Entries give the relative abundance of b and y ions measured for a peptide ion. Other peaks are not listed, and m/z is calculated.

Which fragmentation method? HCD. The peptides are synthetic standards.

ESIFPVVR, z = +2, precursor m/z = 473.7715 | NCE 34
175.119:18% y1;
217.082:8% b2;
235.658:16% y4^2;
274.187:5% y2;
309.192:3% y5^2;
330.166:2% b3;
373.256:7% y3;
470.309:100% y4;
617.377:41% y5;
730.461:11% y6;
817.493:3% y7

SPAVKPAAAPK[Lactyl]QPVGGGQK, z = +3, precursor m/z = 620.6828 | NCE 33
147.113:4% y1;
185.092:7% b2;
242.150:2% b5^2;
256.129:16% b3;
273.156:1% y6^2;
275.171:2% y2;
321.682:9% y7^2;
326.195:1% b7^2;
332.193:3% y3;
355.198:13% b4;
361.713:2% b8^2;
389.214:5% y4;
397.232:2% b9^2;
445.758:2% b10^2;
446.236:27% y5;
483.293:5% b5;
485.769:1% y9^2;
534.296:35% y10^2;
545.304:10% y6;
545.816:3% b11^2;
569.814:1% y11^2;
580.345:2% b6;
605.333:1% y12^2;
609.846:1% b12^2;
642.357:100% y7;
651.382:3% b7;
689.378:1% y14^2;
722.420:11% b8;
770.416:10% y8;
793.457:46% b9;
838.478:1% y17^2;
890.509:1% b10;
970.532:9% y9;
1067.584:18% y10;
1090.625:6% b11;
1138.621:1% y11;
1209.659:1% y12;
1218.684:3% b12;
1377.749:1% y14

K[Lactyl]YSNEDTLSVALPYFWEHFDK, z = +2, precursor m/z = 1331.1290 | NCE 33
147.113:28% y1;
364.187:19% b2;
409.208:13% y3;
451.219:24% b3;
546.267:43% y4;
675.310:24% y5;
694.304:19% b5;
861.389:28% y6;
1008.457:35% y7;
1268.573:100% y9;
1381.658:26% y10;
1452.695:20% y11;
1638.795:35% y13

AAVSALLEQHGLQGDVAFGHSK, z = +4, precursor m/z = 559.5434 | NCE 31
143.081:100% b2;
147.113:9% y1;
214.616:1% y4^2;
234.145:15% y2;
242.150:25% b3;
288.150:11% y5^2;
323.669:7% y6^2;
329.182:8% b4;
371.204:20% y3;
373.203:15% y7^2;
400.219:9% b5;
428.225:40% y4;
459.227:4% y9^2;
513.303:5% b6;
539.288:4% b11^2;
574.957:4% y16^3;
575.294:67% y5;
579.799:1% y11^2;
612.651:11% y17^3;
626.387:2% b7;
636.331:1% y18^3;
646.331:67% y6;
659.859:1% b13^2;
665.341:4% y19^3;
676.839:21% y13^2;
740.868:9% y14^2;
745.399:23% y7;
805.390:40% y15^2;
860.426:9% y8;
861.932:73% y16^2;
883.488:1% b9;
917.448:41% y9;
918.474:41% y17^2;
932.981:2% b19^2;
953.992:15% y18^2;
997.508:16% y19^2;
1045.506:12% y10;
1077.569:2% b11;
1158.590:4% y11;
1215.612:13% y12;
1352.671:6% y13;
1609.772:1% y15

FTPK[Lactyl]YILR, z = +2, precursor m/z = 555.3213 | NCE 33
175.119:12% y1;
249.123:11% b2;
288.203:4% y2;
346.176:1% b3;
382.737:1% y5^2;
401.287:5% y3;
431.263:81% y6^2;
481.787:3% y7^2;
564.350:29% y4;
764.466:21% y5;
861.519:100% y6;
962.567:2% y7

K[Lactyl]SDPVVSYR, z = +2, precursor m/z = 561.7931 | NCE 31
175.119:46% y1;
288.155:67% b2;
300.155:1% b5^2;
338.182:13% y2;
360.706:5% y6^2;
403.182:88% b3;
425.214:62% y3;
524.283:36% y4;
599.304:3% b5;
623.351:12% y5;
698.372:3% b6;
720.404:100% y6;
835.431:22% y7;
922.463:13% y8;
948.467:1% b8

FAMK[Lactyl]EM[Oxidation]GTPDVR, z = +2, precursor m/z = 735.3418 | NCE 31
175.119:34% y1;
219.113:49% b2;
274.187:100% y2;
350.153:11% b3;
396.189:1% y7^2;
486.267:41% y4;
541.238:1% b9^2;
550.269:4% b4;
560.769:6% y9^2;
587.315:7% y5;
626.289:9% y10^2;
644.336:34% y6;
648.286:1% b11^2;
679.312:13% b5;
791.372:30% y7;
883.369:1% b7;
920.414:36% y8;
984.417:5% b8;
1120.530:21% y9;
1251.571:7% y10;
1295.565:1% b11;
1322.608:1% y11

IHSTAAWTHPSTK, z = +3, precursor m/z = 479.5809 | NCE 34
147.113:22% y1;
248.160:14% y2;
251.150:61% b2;
285.156:11% y5^2;
335.193:15% y3;
335.680:2% y6^2;
338.182:5% b3;
432.245:100% y4;
464.238:7% y8^2;
499.756:3% y9^2;
510.267:6% b5;
569.304:18% y5;
581.304:11% b6;
670.352:33% y6;
856.431:26% y7;
927.468:18% y8;
998.505:16% y9;
1099.553:3% y10

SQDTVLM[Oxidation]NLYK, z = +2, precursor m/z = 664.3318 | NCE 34
147.113:57% y1;
216.098:100% b2;
310.176:26% y2;
331.125:27% b3;
423.260:12% y3;
432.173:11% b4;
537.303:15% y4;
684.339:40% y5;
797.423:59% y6;
896.491:27% y7;
997.539:20% y8;
1112.566:42% y9

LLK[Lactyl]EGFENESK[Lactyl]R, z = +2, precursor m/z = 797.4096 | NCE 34
175.119:47% y1;
227.175:20% b2;
427.292:44% b3;
445.237:6% b7^2;
462.267:29% y3;
556.334:6% b4;
591.310:17% y4;
705.353:39% y5;
834.395:35% y6;
981.464:16% y7;
1038.485:100% y8;
1167.528:62% y9;
1367.644:19% y10

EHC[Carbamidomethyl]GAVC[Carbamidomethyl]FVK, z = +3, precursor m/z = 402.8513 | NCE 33
147.113:79% y1;
197.128:32% y3^2;
214.073:3% b3^2;
242.584:4% b4^2;
246.181:61% y2;
267.109:67% b2;
277.144:6% y4^2;
278.103:2% b5^2;
326.678:2% y5^2;
393.250:42% y3;
427.139:25% b3;
484.161:44% b4;
553.280:100% y4;
555.198:70% b5;
652.349:18% y5;
654.266:8% b6